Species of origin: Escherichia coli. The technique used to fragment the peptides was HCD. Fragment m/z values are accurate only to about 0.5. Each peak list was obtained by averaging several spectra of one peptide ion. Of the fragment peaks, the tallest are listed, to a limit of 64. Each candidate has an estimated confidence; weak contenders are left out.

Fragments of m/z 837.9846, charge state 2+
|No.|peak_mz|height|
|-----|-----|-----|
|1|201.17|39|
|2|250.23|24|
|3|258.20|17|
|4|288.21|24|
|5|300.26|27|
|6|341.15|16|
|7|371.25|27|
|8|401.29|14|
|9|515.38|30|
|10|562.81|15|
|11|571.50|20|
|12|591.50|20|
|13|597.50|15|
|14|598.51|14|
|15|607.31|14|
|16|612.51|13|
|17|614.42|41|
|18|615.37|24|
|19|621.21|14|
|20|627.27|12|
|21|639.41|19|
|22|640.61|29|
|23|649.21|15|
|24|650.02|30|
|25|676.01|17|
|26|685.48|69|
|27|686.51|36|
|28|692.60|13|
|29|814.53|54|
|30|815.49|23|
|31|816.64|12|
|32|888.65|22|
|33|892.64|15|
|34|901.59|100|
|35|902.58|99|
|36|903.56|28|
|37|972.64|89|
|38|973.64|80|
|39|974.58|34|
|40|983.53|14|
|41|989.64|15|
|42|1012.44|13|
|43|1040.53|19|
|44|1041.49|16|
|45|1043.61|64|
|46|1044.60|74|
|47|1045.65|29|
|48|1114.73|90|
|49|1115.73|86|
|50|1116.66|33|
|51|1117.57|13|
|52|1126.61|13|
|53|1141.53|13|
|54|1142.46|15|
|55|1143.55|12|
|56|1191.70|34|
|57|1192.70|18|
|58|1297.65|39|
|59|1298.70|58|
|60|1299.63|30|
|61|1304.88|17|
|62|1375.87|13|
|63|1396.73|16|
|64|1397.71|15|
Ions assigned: y5+ = 591.50; y6+ +T = 692.60; y8+ +PV = 888.65; y9+ +T = 989.64; y11+ +SD = 1191.70; y12+ +L = 1304.88; y13+ +A = 1375.87; b2+ +SL = 201.17; b3+ +V = 300.26; b4+ +A = 371.25; b6+ +LS = 571.50; b10+ = 983.53; y3-H2O+ = 341.15; y11+ isotope = 1192.70
Plausible peptides:
1. SLVALSDTPVTIL[Label:13C(6)]DPK (confidence 99%)
Molecular formula: C69[13C]6H129N17O25
Cleavages seen: 9 of 15
Source protein: 3-phosphoshikimate 1-carboxyvinyltransferase (aroA, P0A6D3)
Taxon: Escherichia coli
Order taken from the database: S1-L2, P9-V10, I12-K16